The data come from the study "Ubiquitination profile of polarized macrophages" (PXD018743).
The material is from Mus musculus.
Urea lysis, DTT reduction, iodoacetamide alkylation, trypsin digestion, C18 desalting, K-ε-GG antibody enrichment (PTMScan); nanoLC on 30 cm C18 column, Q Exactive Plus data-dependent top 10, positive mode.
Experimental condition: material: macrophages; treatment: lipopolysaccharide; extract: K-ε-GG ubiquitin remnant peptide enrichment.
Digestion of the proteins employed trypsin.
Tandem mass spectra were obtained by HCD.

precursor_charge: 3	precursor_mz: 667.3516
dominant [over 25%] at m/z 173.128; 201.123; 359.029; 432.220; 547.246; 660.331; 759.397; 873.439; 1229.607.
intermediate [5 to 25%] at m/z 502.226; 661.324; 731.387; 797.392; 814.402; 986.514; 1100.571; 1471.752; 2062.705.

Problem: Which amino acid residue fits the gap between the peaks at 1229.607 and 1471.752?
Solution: Gap 242.145: lysine (K) with a diglycine remnant of ubiquitin, residue mass 242.138.

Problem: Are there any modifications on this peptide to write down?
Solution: Yes - a diglycine remnant of ubiquitin on K6.

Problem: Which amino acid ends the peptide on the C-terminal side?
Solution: R, arginine.

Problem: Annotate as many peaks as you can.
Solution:
m/z 173.13: a(2)
m/z 201.12: b(2)
m/z 432.22: y(3)
m/z 547.25: y(4)
m/z 660.33: y(5)
m/z 759.40: y(6)
m/z 873.44: y(7)
m/z 986.51: y(8)
m/z 1100.57: y(9)
m/z 1229.61: y(10)
m/z 1471.75: y(11)

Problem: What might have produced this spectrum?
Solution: SLLSQK(gg)ENINVLDQER
Assignment confidence: near certain, 99%
Competing matches: none found

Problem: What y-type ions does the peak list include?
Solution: y3, y4, y5, y6, y7, y8, y9, y10 and y11.